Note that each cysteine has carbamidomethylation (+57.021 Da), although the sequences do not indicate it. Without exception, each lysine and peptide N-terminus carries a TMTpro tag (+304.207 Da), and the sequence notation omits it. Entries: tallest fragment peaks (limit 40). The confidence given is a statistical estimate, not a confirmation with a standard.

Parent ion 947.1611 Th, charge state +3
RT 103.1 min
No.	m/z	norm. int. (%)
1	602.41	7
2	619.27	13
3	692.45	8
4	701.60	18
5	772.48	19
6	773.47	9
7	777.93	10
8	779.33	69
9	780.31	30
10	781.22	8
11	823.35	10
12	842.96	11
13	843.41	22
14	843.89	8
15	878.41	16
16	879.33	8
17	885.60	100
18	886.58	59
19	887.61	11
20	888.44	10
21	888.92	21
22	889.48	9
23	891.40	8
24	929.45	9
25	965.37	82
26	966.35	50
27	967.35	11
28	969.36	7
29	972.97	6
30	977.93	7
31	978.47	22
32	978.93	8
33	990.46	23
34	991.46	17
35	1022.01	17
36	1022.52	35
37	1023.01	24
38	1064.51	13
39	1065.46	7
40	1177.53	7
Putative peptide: LALVALPGNTFTCLVSVCDEAER
Confidence in the match: 99%
Modified residues: only the fixed ones
Formula: C117[13C]7H204N30[15N]2O39S2
Theoretical neutral mass: 2838.4580 Da
Error: +1.2 ppm
Explained intensity: 64%
From protein: Aldehyde dehydrogenase (KY5_6966c, A0A291QKI1)
Organism: Streptomyces formicae
Order not fixed by the main ion series: L1-L3, V4-A5, G8-C13, D19-R23
Matched peaks: b3 at 602.41, y5 at 619.27, b11-H2O++ at 692.45, b11++ or b4 at 701.60, b5 at 772.48, b5 iso1 at 773.47, y6 at 779.33, y6 iso1 at 780.31, y7 at 878.41, y7 iso1 at 879.33, b6 at 885.60, b6 iso1 at 886.58, y16++ at 929.45, y8 at 965.37, y8 iso1 at 966.35, y17++ at 977.93, y9 at 1064.51, y9 iso1 at 1065.46, y10 at 1177.53

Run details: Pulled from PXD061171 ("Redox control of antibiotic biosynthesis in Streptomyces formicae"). Organism(s): Streptomyces formicae. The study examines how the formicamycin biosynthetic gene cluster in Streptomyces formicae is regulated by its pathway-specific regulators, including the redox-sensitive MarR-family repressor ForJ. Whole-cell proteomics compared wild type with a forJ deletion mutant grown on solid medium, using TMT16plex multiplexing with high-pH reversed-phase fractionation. The sample: material: whole-cell biomass; medium: SFM agar; time: 5 days growth. Peptides were generated by digestion with trypsin. Fragmentation by CID; spectra measured on Orbitrap Eclipse. Expect fragment mass errors of up to 0.5 m/z.